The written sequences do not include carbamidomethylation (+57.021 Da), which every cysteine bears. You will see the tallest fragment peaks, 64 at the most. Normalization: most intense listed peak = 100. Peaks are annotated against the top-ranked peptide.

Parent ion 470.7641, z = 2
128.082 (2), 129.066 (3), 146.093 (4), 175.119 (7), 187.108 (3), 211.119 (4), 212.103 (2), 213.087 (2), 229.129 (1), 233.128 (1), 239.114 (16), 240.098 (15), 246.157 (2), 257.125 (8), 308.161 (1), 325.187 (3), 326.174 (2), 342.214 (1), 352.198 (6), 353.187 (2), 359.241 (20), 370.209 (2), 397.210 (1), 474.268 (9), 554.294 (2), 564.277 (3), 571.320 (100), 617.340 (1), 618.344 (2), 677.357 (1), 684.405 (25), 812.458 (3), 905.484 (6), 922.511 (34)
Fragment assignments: y1 = 175.12, y2 = 246.16, y3 = 359.24, y4 = 474.27, y5 = 571.32, y6 = 684.41, y7 = 812.46, b2 = 257.13, b3 = 370.21, y5-NH3 = 554.29, b2-H2O = 239.11, b2-NH3 = 240.10, b3-H2O = 352.20, b5-H2O = 564.28, b6-H2O = 677.36, a2 = 229.13, a3 = 342.21, int PD = 213.09, int IPD = 326.17, int PDLA = 397.21
Leading candidate: QQIPDLAR, near certain, 99%
Calculated monoisotopic mass: 939.5138 Da; Precursor mass error: -0.1 ppm; Matched intensity: 77%; Observed mass: 939.514 Da; Order not shown by the fragments: none

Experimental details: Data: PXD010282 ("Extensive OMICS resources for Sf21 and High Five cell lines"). Species in the dataset: Spodoptera frugiperda and Trichoplusia ni. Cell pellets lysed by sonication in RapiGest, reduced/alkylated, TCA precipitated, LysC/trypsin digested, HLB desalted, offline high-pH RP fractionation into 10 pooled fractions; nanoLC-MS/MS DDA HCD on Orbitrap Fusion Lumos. Recorded for this sample: strain: High Five; material: cells; extract: tryptic peptides, high pH reversed-phase prefractionated; method: MaxQuant Andromeda peak list, HCD FTMS. The proteins underwent trypsin digestion. Where isotope peaks gave a fragment's charge, it was converted to its singly charged m/z.